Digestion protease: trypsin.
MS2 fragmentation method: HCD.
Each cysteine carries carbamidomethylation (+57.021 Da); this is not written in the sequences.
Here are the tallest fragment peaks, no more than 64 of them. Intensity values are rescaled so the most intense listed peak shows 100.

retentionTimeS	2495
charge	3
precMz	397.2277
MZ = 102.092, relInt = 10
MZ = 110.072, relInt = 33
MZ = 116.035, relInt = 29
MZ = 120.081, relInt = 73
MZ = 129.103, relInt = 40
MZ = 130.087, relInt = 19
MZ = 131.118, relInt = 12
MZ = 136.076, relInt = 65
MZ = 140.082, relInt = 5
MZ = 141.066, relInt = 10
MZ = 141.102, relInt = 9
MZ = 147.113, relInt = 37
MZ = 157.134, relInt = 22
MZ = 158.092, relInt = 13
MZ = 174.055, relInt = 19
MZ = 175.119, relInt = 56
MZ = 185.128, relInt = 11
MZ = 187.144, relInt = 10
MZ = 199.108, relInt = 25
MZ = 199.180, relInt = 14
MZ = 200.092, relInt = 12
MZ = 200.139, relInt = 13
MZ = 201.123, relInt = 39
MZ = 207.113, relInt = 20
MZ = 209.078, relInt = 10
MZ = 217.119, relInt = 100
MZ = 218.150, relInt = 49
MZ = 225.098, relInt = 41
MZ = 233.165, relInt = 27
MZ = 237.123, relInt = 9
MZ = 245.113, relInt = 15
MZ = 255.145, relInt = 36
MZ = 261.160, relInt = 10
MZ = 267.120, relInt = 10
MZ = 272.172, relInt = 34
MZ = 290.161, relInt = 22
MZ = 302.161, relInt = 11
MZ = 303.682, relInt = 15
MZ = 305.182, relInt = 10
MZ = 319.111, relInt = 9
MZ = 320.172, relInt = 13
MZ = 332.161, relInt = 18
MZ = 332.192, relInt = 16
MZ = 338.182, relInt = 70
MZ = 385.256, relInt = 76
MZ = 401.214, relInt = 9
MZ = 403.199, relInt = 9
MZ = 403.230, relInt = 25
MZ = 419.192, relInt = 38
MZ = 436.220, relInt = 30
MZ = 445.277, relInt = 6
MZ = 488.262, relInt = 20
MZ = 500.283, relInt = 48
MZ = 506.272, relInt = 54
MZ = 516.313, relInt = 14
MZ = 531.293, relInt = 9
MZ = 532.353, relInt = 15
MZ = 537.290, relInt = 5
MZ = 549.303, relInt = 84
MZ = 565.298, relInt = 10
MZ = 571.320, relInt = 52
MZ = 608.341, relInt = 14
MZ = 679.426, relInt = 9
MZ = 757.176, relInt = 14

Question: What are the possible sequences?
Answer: HSIPALADLPR
ID confidence: 99%

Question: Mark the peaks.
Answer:
mz,ion
175.119,y1
272.172,y2
385.256,y3
500.283,y4
571.320,y5
225.098,b2
338.182,b3
506.272,b5
158.092,y1-NH3
255.145,y2-NH3
320.172,b3-H2O
488.262,b5-H2O
110.072,immonium H

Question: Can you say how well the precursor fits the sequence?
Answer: The calculated value is m/z 397.2278, and the resulting error is -0.2 ppm.

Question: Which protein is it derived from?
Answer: Probable ATP-dependent RNA helicase DHX34 (DHX34, Q14147, Homo sapiens), residues 88 to 98.